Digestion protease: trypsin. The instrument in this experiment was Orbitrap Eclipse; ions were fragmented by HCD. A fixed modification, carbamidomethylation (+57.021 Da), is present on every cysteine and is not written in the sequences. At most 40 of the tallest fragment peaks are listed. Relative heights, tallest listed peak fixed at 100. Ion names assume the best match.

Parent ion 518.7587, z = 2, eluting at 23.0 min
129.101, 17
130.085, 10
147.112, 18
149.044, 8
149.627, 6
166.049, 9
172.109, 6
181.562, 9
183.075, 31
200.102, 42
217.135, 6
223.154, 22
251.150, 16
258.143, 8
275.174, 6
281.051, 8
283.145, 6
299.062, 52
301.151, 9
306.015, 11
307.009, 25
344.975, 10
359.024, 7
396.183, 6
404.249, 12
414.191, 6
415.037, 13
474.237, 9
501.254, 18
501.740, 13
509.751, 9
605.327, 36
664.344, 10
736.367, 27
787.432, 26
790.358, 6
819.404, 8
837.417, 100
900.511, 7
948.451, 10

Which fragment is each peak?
{"y1+ +K": 147.112, "y4+ +SGI": 404.249, "y6+ +SN": 605.327, "y7+ +M": 736.367, "y8+ +T": 837.417, "b2+ +AQ": 200.102, "b3+ +T": 301.151, "y1-H2O+": 129.101, "y1-NH3+": 130.085, "y8-H2O+": 819.404, "y9-NH3+": 948.451, "y9-H2O++": 474.237, "b2-NH3+": 183.075, "b3-H2O+": 283.145, "a2+": 172.109, "precursor-H2O++": 509.751, "int(SGI)": 258.143}

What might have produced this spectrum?
AQTMSNSGIK (0.99)

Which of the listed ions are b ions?
b2 and b3.

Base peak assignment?
m/z: 837.417 | Ion: y8+ | Description: the last 8 residues (TMSNSGIK), charge 1+

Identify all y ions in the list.
y1, y4, y6, y7 and y8.